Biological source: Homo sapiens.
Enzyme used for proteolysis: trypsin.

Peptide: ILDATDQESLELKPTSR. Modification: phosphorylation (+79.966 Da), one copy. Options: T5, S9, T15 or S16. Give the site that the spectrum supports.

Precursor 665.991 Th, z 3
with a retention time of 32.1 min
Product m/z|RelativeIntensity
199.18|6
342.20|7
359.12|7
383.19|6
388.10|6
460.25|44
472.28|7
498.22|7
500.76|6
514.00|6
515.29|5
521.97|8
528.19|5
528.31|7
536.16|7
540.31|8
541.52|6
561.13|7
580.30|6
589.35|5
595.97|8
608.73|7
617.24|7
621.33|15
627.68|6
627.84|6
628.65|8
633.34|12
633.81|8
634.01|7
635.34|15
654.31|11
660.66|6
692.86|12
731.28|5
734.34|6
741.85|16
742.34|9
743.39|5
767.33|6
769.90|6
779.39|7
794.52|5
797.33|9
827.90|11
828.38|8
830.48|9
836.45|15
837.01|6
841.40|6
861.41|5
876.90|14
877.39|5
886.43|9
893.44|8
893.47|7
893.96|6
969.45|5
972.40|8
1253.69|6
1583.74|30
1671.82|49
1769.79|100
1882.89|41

The modification resides on S9; written in full, ILDATDQES[+79.9663]LELKPTSR. Fits S9, not T5: y12^2 at 741.85 and b8 at 886.43. The site that agrees with y4 at 460.25, y8^2 at 472.28 and y7 at 830.48 is S9 and not T15. Supporting ion data: y4 at 460.25, y8^2 at 472.28 and y7 at 830.48. Fit: S9, not S16.

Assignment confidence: confident
What each peak is: y4 460.25, y7 +ELK 830.48, y8^2 +L 472.28, y12^2 741.85, y13 +T 1583.74, y14^2 +A 827.90, y15 +D 1769.79, y16 +L 1882.89, b3 +ILD 342.20, b8 886.43, y11-H3PO4^2 635.34, y12-H3PO4^2 692.86, y13-H3PO4^2 743.39, y15-H3PO4 1671.82, y15-NH3^2 876.90, a2 199.18, prec-H3PO4^3 633.34